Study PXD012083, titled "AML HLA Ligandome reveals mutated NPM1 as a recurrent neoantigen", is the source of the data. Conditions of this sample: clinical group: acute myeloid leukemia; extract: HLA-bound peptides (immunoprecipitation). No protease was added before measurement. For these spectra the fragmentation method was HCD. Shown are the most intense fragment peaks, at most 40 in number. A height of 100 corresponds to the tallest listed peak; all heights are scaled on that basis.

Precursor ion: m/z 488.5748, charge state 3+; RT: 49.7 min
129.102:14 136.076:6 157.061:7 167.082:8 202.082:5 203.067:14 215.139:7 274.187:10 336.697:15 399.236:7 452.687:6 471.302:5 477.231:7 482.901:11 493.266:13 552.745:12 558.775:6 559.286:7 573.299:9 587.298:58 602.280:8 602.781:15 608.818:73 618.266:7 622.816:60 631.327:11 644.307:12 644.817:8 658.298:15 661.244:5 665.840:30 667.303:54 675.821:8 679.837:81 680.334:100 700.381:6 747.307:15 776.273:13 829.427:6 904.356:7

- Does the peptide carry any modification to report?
  The answer is no.

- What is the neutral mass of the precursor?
  Using (m/z − 1.00728) × 3, the mass is 1462.703 Da.

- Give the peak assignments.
  675.821 = y12(2+) | 399.236 = b3 | 587.298 = b5 | 700.381 = b6 | 829.427 = b7 | 493.266 = b8(2+) | 622.816 = b11(2+) | 679.837 = b12(2+) | 202.082 = y2-H2O | 203.067 = y2-NH3 | 618.266 = y6-NH3 | 747.307 = y7-NH3 | 602.781 = y11-NH3(2+) | 667.303 = y12-NH3(2+) | 215.139 = a2 | 482.901 = prec-NH3(3+) | 680.334 = b12(2+) iso1

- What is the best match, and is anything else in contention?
  LERMGLERMGANS (99%)

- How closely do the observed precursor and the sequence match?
  The computed m/z is 488.5746; the error is therefore +0.3 ppm.

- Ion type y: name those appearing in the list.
  y12.

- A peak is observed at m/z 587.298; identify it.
  Identity of m/z 587.298: b5 - the first 5 residues (LERMG), charge 1+.

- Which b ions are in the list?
  b3, b5, b6, b7, b8, b11 and b12.